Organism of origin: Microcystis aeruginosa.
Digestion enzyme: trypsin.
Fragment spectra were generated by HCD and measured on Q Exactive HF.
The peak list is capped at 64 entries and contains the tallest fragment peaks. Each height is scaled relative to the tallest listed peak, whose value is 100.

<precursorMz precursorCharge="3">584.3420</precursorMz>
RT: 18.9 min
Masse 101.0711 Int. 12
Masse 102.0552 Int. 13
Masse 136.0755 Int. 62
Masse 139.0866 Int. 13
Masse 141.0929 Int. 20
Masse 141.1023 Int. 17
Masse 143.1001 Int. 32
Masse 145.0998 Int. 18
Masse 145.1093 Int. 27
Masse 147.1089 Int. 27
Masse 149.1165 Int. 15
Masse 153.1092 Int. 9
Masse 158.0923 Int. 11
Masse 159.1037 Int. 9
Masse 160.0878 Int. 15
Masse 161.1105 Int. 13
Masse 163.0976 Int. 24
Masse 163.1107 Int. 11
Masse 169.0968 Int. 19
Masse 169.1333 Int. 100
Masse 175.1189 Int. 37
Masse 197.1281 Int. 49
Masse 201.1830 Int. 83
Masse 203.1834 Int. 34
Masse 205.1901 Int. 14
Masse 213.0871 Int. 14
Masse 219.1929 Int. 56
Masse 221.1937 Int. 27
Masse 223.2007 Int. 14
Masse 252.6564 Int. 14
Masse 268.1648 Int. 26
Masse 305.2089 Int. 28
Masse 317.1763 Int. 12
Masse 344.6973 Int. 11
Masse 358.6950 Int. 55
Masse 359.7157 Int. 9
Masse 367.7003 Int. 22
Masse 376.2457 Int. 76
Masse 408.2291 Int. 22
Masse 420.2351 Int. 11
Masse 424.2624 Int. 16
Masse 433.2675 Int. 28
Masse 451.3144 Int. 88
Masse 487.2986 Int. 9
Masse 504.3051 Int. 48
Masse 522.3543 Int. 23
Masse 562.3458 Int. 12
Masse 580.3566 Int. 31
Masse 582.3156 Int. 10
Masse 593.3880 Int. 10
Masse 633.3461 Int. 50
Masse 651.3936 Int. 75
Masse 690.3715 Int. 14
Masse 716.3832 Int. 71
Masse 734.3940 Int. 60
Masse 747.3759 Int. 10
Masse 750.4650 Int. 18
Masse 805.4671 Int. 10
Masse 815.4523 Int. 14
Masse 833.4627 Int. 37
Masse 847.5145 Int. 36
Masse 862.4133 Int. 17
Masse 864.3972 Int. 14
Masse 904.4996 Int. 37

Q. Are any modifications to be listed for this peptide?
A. Yes, the peptide has an iTRAQ 8-plex tag on the N-terminus and an iTRAQ 8-plex tag on K12.

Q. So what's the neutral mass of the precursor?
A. 1750.004 Da, where the mass equals 3 times (m/z − 1.00728).

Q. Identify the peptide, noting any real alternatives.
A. [iTRAQ8plex]-AVESAAAPVAEK[iTRAQ8plex]
P(correct): 99%

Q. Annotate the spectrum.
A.
451.31 → y1
580.36 → y2
651.39 → y3
750.47 → y4
847.51 → y5
424.26 → y5^2
376.25 → b1
833.46 → b6
904.50 → b7
562.35 → y2-18
815.45 → b6-18
805.47 → a6
268.16 → int APV
102.06 → E immonium
305.21 → tag ion

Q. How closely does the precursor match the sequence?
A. From the calculated m/z, 584.3435, an error of -2.5 ppm follows.

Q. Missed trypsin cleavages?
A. None.

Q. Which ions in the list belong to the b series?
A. b1, b6 and b7.

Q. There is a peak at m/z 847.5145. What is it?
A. That peak, m/z 847.5145, is y5: the last 5 residues (PVAEK), charge 1+.